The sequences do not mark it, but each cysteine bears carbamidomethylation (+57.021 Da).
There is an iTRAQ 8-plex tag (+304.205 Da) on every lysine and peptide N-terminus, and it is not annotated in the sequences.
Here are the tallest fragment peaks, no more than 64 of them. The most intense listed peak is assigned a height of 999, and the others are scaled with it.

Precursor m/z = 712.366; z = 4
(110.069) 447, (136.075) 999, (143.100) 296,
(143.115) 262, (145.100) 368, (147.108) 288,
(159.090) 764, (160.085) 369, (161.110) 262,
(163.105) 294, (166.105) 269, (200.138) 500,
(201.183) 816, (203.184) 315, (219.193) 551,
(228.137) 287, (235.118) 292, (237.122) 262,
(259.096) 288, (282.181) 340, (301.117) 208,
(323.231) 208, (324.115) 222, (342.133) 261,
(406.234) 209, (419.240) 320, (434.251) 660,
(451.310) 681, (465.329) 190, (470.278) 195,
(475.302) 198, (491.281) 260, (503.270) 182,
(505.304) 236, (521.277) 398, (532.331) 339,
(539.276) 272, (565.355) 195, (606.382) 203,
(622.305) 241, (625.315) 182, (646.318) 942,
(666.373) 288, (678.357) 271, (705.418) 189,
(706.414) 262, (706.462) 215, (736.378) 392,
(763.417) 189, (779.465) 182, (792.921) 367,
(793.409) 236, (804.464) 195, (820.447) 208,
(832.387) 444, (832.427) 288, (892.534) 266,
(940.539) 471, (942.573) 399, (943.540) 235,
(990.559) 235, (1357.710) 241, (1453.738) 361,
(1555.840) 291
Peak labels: H immonium (110.069); Y immonium (136.075); W immonium (159.090); b1 (434.251); internal ALVW (470.278); b2-H2O (503.270); b2 (521.277); y6 (646.318); b4 (705.418); b10^2 (736.378); b11^2 (792.921); b5 (804.464); y7 (832.387); b12-H2O^2 (832.427); b6 (990.559); b9 (1357.710); b10-H2O (1453.738)
Suggested sequence: ESALVWHETNIPYAVWGPESTR, 0.90
Mods: only the fixed ones
Monoisotopic mass: 2845.4342 Da
Explained intensity: 34%
Cleavages seen: 10 of 21
Precursor neutral mass: 2845.435 Da
Residues whose order the peaks leave open: A3-L4, H7-T9, P12-V15, G17-R22

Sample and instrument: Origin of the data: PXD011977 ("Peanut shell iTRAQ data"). Sample source (organism): Arachis hypogaea. Recorded for this sample: run type: fraction series; material: shell; extract: high-pH reversed-phase peptide fraction; itraq channels: mixed treatment conditions. Peptides were produced with trypsin as the protease. Instrument for these spectra: TripleTOF 5600.